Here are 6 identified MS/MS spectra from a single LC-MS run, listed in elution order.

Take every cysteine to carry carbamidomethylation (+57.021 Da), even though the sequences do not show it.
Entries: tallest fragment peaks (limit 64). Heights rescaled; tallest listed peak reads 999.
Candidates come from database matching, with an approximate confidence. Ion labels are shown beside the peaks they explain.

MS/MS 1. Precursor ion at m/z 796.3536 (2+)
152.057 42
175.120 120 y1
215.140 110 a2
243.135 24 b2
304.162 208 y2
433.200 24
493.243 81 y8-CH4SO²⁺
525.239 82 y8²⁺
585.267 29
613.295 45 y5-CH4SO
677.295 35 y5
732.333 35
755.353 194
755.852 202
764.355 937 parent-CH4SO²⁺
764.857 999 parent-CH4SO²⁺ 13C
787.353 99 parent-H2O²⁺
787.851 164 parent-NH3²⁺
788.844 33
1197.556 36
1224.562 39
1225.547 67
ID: EIANDESRPM(ox)EER
Probability correct: 0.99
PTMs: oxidation on M10
Explained intensity: 81%
Cleavages seen: 5 of 12

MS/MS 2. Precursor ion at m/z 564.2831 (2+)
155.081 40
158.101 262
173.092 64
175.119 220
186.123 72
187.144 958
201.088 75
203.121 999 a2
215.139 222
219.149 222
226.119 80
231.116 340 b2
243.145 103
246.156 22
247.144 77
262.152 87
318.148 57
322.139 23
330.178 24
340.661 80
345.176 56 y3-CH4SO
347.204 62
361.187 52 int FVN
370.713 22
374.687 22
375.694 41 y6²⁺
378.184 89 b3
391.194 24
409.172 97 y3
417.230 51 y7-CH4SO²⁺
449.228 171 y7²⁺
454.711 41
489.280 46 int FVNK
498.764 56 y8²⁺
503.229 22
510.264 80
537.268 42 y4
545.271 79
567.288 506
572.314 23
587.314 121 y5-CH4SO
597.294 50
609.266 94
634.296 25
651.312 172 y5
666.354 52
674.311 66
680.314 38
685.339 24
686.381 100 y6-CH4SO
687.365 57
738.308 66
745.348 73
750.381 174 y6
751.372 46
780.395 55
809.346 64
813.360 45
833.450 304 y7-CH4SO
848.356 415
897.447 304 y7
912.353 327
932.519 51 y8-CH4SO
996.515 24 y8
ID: MVFVNKM(ox)DK
Probability correct: 0.99
PTMs: oxidation on M7
Explained intensity: 39%
Cleavages seen: 6 of 8
Further peaks fit a co-eluting peptide: AGGKHNDLDNVGYTAR (3+, m/z 563.27): y1 175.119, y2 246.156, y3 347.204, y4 510.264, y5 567.288, y6 666.354, b7 680.314, y7 780.395

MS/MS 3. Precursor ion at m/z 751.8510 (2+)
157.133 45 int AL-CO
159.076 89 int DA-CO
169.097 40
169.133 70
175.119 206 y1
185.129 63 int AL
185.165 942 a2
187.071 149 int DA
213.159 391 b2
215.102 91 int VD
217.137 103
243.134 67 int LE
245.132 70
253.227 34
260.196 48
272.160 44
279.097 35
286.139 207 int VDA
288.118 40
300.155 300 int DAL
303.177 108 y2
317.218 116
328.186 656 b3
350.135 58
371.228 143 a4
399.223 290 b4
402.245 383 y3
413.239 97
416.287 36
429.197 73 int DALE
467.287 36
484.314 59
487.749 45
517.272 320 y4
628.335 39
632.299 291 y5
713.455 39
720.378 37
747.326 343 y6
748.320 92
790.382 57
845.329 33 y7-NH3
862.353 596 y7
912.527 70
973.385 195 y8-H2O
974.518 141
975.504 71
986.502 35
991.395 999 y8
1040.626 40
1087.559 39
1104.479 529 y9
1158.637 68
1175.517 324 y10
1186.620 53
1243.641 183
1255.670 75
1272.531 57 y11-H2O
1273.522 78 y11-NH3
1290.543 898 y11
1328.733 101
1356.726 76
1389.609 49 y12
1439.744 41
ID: LVDALEDDDDVQR
Probability correct: 0.99
PTMs: none
Explained intensity: 80%
Cleavages seen: 12 of 12

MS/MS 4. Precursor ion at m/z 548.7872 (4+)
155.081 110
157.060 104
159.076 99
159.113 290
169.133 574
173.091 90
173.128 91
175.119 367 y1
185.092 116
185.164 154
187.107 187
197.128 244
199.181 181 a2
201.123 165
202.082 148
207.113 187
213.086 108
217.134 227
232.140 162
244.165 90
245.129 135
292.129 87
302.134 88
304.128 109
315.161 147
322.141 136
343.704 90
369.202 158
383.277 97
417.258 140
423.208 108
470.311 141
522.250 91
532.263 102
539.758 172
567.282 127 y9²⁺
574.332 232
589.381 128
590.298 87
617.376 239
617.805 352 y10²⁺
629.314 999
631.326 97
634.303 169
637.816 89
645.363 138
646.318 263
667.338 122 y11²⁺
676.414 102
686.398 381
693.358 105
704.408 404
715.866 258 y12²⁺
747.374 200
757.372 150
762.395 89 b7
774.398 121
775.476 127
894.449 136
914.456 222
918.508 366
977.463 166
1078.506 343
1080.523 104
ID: ILSFSVDPVTGYQPYHGRR
Probability correct: 0.90
PTMs: none
Explained intensity: 13%
Cleavages seen: 5 of 18

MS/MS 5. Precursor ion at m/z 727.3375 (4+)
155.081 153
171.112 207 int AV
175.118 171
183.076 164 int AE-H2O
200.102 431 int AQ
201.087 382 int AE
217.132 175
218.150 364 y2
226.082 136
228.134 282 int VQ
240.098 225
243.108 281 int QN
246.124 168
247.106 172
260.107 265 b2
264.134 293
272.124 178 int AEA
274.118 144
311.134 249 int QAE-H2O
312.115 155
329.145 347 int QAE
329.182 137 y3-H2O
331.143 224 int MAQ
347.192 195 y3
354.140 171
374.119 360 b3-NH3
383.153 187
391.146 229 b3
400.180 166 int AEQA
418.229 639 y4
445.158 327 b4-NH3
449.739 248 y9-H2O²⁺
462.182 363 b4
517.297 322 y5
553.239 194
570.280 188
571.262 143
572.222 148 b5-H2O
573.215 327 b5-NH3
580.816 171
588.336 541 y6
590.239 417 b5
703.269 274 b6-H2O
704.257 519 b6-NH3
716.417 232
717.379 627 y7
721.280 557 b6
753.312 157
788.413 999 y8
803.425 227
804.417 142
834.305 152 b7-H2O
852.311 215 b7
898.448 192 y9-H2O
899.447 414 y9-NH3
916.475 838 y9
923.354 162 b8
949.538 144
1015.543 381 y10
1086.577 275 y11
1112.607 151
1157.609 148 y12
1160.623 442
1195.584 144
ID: QMMAQMMAQQNQAEQAAVQAEAVAEAK
Probability correct: 0.99
PTMs: none
Explained intensity: 75%
Cleavages seen: 18 of 26

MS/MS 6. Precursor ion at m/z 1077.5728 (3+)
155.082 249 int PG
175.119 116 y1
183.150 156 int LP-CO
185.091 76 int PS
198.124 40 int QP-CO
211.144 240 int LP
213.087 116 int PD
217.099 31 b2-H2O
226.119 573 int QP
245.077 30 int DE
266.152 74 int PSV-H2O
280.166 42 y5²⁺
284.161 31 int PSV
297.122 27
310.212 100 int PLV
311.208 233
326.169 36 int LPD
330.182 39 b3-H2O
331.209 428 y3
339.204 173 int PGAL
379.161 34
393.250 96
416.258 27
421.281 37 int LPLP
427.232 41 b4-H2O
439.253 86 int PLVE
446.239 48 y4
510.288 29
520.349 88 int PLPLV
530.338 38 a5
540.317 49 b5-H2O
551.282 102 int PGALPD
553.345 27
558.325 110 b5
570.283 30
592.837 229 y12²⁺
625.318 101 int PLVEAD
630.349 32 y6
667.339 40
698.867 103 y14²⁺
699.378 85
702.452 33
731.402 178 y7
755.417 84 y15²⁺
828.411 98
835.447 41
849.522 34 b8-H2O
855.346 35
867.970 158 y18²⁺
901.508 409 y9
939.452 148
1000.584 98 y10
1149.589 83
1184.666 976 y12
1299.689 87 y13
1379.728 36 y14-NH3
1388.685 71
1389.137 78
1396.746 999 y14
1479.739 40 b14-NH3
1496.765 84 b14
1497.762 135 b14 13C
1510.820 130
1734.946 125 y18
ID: FSLPLPLVEADEGQPGALPDPSVGITALDGVR
Probability correct: 0.90
PTMs: none
Explained intensity: 84%
Cleavages seen: 14 of 31

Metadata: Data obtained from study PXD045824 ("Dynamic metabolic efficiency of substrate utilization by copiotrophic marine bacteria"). The study's record names Alteromonas macleodii and Ruegeria pomeroyi DSS-3. Sample details: strain: DSS-3; material: cells; medium: acetate. The proteins had been digested by trypsin. Spectra were acquired on Orbitrap Fusion.